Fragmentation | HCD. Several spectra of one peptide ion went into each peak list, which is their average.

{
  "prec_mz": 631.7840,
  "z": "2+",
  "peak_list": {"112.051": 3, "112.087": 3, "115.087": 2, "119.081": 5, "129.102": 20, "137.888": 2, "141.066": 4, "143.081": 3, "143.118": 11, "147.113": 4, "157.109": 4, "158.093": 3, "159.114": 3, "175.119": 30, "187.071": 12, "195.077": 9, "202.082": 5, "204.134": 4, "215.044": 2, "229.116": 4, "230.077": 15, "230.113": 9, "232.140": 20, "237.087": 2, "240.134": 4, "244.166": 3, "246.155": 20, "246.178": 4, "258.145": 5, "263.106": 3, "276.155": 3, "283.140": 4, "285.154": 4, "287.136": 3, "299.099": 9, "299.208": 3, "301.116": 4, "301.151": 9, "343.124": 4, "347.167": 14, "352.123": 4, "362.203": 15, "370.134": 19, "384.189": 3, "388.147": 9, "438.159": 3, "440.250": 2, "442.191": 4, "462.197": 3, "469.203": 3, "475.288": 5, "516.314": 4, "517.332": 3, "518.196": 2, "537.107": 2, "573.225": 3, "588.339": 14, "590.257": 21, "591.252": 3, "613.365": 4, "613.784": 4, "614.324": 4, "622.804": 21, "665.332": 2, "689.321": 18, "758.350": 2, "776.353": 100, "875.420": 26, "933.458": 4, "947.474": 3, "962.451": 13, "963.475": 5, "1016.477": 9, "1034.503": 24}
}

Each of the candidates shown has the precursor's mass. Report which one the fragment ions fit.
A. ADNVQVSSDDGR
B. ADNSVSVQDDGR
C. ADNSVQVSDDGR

ADNSVSVQDDGR, choice B.

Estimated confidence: 0.99
Ion assignments: y1 (175.119), y2 (232.140), y3 (347.167), y4 (462.197), y5 (590.257), y6 (689.321), y7 (776.353), y8 (875.420), y9 (962.451), b2 (187.071), b3 (301.116), b4 (388.147), y1-H2O (157.109), y1-NH3 (158.093), y5-NH3 (573.225), y7-H2O (758.350), b4-H2O (370.134), b5-H2O (469.203), NS internal (202.082), DN internal (230.077), NSV-H2O internal (283.140), NSV internal (301.151), R-NH3 immonium (112.087), y5 iso1 (591.252)